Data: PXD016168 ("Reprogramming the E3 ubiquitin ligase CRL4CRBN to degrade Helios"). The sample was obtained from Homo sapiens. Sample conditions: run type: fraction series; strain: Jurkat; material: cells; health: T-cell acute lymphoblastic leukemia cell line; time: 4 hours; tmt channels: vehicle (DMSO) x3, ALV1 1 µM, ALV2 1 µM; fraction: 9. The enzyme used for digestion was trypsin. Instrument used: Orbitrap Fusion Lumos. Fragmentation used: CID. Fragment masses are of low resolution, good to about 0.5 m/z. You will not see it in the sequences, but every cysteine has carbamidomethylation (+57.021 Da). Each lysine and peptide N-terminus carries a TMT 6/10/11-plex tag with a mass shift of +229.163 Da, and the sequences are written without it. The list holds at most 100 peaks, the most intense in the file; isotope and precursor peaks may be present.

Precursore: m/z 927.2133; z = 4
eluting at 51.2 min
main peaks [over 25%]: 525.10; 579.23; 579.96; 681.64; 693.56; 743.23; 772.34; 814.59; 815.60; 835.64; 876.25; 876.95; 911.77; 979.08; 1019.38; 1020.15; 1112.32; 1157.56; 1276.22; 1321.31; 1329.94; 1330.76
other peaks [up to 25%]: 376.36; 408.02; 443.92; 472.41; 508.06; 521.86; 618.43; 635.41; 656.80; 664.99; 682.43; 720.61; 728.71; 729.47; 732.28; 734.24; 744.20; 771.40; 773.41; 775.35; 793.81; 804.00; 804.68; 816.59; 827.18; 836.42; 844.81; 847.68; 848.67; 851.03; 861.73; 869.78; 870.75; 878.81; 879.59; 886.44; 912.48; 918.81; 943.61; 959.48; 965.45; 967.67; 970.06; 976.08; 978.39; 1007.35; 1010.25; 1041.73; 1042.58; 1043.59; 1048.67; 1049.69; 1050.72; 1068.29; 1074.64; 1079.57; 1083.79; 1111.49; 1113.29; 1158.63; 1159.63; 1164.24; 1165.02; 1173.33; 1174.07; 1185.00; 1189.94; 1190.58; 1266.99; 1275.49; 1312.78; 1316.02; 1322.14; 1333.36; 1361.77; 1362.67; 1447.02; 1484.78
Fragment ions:
376.36  y1
618.43  y3
814.59  y5
408.02  y5^2
1048.67  y7
525.10  y7^2
1361.77  y10
681.64  y10^2
847.68  y14^2
876.25  y15^2
911.77  y16^2
1019.38  y18^2
1189.94  y22^2
793.81  y22^3
1275.49  y24^2
635.41  b5
772.34  b6
886.44  b7
443.92  b7^2
472.41  b8^2
1042.58  b9
521.86  b9^2
1157.56  b10
664.99  b12^2
693.56  b13^2
1484.78  b14
743.23  b14^2
771.40  b15^2
835.64  b16^2
878.81  b17^2
978.39  b19^2
1173.33  b24^2
1329.94  b27^2
1010.25  y18-18^2
773.41  b6 M+1
815.60  y5 M+1
1043.59  b9 M+1
1049.69  y7 M+1
1158.63  b10 M+1
Candidate sequences:
#1 GSGFGHNGVDGNGVGQSQAGSGSTPSEPHPVLEK (0.99)
Chemical formula: C151[13C]8H247N45[15N]2O55
Theoretical neutral mass: 3704.8185 Da
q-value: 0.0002
Neutral mass: 3704.824 Da